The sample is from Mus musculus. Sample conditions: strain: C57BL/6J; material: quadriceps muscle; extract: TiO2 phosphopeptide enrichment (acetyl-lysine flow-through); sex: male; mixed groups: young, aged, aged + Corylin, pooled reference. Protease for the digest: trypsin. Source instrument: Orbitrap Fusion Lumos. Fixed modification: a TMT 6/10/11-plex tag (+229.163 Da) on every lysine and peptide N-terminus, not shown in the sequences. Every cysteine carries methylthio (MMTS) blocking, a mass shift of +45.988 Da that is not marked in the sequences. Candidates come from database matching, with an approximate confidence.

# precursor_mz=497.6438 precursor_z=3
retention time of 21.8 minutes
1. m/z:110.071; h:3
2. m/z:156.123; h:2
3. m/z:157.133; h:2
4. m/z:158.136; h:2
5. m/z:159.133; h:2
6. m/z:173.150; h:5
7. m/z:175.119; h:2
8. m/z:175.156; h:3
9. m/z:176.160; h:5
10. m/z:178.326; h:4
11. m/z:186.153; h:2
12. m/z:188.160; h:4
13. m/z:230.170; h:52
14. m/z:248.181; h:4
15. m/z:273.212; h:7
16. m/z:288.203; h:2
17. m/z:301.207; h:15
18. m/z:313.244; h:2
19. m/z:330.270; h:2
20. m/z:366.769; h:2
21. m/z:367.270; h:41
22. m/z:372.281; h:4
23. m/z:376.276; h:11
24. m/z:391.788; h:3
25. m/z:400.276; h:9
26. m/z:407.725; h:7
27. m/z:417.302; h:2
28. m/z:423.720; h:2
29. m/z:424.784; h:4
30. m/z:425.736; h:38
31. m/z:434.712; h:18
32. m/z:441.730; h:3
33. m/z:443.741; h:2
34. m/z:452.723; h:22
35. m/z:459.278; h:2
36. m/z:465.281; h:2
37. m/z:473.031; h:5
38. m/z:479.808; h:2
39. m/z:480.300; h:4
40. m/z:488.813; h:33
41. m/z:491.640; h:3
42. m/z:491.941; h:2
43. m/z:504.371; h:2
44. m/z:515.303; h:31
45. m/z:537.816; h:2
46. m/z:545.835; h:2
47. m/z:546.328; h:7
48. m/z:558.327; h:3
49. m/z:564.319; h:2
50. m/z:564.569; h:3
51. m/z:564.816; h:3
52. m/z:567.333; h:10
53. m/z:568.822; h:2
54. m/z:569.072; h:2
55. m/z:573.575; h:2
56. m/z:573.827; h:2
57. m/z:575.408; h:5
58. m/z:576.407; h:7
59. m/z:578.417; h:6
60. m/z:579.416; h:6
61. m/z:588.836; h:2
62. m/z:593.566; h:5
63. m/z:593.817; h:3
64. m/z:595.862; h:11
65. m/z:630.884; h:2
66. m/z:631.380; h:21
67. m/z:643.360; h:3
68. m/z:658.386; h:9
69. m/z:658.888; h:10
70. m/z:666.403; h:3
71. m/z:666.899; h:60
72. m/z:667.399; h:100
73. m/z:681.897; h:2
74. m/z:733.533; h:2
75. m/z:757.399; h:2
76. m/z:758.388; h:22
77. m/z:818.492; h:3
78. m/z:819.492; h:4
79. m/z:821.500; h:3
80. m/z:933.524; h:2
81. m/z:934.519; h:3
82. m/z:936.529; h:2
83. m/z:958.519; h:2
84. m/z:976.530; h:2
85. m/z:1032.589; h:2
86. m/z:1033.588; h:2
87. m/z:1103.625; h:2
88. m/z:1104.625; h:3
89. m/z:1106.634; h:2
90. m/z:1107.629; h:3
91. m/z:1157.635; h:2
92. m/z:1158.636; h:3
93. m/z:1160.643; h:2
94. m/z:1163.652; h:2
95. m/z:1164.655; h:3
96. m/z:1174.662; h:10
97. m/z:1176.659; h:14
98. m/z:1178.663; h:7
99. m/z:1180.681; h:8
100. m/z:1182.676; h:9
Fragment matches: [(376.276, "y1 +K"), (733.533, "y2 +K"), (367.270, "y2^2+"), (424.784, "y3^2+ +D"), (488.813, "y4^2+ +Q"), (546.328, "y5^2+ +N[Deamidated]"), (595.862, "y6^2+ +V"), (301.207, "b1 +A"), (400.276, "b2 +V"), (515.303, "b3 +N[Deamidated]"), (643.360, "b4 +Q"), (758.388, "b5 +D"), (558.327, "b6^2+ +K"), (479.808, "y4-18^2+"), (480.300, "y4-17^2+"), (537.816, "y5-17^2+"), (273.212, "a1"), (372.281, "a2"), (491.640, "precursor-18^3+"), (230.170, "cleaved tag")]
Possible peptides:
1) AVN[Deamidated]QDKK | 99%
Calculated mass: 1489.9073 Da
Share of listed intensity explained: 34%
Bonds covered: 6 of 6
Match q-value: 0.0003
Order not fixed by the main ion series: none